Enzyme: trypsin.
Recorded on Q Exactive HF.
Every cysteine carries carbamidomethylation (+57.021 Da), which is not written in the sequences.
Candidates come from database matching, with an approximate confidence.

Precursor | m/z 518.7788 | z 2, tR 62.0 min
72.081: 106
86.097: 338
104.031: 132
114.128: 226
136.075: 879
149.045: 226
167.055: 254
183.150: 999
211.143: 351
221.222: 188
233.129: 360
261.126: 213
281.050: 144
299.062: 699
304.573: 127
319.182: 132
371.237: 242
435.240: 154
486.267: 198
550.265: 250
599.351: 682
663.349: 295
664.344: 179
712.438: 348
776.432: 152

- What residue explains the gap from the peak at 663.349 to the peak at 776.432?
  With a residue mass of 113.084, leucine or isoleucine (L/I) matches the gap of 113.083.

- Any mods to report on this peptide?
  The answer is yes: oxidation on M7.

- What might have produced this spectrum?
  1. YPIIDIM[Oxidation]R (prob. 0.99)

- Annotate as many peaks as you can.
  136.075 [imm(Y)] | 599.351 [y5-CH4SO] | 233.129 [a2] | 712.438 [y6-CH4SO] | 86.097 [imm(L/I)] | 663.349 [y5] | 550.265 [y4] | 261.126 [b2] | 486.267 [y4-CH4SO] | 435.240 [y3] | 776.432 [y6]

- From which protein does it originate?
  CTP synthase (pyrG, Q97S93, Streptococcus pneumoniae), residues 413 to 420.

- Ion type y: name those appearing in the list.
  y3, y4, y5 and y6.

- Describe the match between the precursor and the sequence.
  The calculated value is m/z 518.7784, and the resulting error is +0.7 ppm.

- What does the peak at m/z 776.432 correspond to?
  The signal at m/z 776.432 corresponds to y6, namely the last 6 residues (IIDIMR), charge 1+.